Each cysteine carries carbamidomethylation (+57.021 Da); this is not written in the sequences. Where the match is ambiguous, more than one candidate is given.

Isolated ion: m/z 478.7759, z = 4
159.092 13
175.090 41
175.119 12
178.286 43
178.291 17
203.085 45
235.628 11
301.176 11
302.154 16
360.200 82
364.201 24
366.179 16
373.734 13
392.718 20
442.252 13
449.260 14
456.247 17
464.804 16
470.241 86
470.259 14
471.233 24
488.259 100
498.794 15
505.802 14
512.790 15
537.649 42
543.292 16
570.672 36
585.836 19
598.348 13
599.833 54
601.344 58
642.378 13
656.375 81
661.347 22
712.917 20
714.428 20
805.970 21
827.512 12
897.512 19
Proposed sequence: AMVPLIHHWLIIQGQR
Reliability: tentative
Could also be: AMVPLLHHWLIIQGQR [tentative]
Leucine and isoleucine cannot be told apart here.
Assignments under the best match: 175.119 y1, 360.200 y3, 488.259 y4, 601.344 y5, 301.176 y5^2, 714.428 y6, 827.512 y7, 805.970 y13^2, 537.649 y13^3, 570.672 y14^3, 203.085 b2, 302.154 b3, 543.292 b9^2, 599.833 b10^2, 656.375 b11^2, 712.917 b12^2, 471.233 y4-NH3, 175.090 a2, 598.348 internal PLIHH, 159.092 Imm-W

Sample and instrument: Sample origin: Escherichia coli. Experimental condition: fraction: peptide SEC fraction 9. The protein sample was treated with trypsin for digestion. Instrument and fragmentation method: Orbitrap Fusion Lumos, HCD.